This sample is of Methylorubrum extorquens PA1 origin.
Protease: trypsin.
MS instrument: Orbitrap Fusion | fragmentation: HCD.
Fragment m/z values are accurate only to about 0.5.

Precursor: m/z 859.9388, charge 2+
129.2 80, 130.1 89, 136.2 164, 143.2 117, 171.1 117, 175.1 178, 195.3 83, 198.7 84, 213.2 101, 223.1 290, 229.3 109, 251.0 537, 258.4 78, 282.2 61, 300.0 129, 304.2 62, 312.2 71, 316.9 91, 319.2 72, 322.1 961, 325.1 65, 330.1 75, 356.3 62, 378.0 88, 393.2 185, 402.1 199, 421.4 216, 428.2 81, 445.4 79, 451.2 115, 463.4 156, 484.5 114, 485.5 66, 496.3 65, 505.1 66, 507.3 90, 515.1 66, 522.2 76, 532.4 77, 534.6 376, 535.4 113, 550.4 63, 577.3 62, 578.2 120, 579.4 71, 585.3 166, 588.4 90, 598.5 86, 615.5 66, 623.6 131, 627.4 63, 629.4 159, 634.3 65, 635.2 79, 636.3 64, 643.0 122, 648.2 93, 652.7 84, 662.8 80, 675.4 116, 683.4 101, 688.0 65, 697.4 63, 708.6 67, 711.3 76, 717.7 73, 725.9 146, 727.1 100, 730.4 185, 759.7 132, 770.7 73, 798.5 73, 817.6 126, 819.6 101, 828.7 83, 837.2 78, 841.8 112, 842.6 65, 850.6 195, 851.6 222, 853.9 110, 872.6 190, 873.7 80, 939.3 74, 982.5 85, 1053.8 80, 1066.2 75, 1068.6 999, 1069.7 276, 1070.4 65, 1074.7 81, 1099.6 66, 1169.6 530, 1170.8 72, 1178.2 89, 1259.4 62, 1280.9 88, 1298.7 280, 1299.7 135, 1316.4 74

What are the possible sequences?
SYAVETPVNEQVNLR, almost certain

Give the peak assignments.
* 136.2 = imm Y
* 175.1 = y1+
* 223.1 = a2+
* 251.0 = b2+
* 304.2 = b3-H2O+
* 322.1 = b3+
* 393.2 = a4+
* 402.1 = y3+
* 421.4 = b4+
* 522.2 = a5+
* 532.4 = b5-H2O+
* 534.6 = y9++
* 550.4 = b5+
* 585.3 = y10++
* 629.4 = y5+
* 730.4 = b7-H2O+
* 872.6 = y7+
* 873.7 = y7+ iso1
* 1068.6 = y9+
* 1069.7 = y9+ iso1
* 1169.6 = y10+
* 1170.8 = y10+ iso1
* 1298.7 = y11+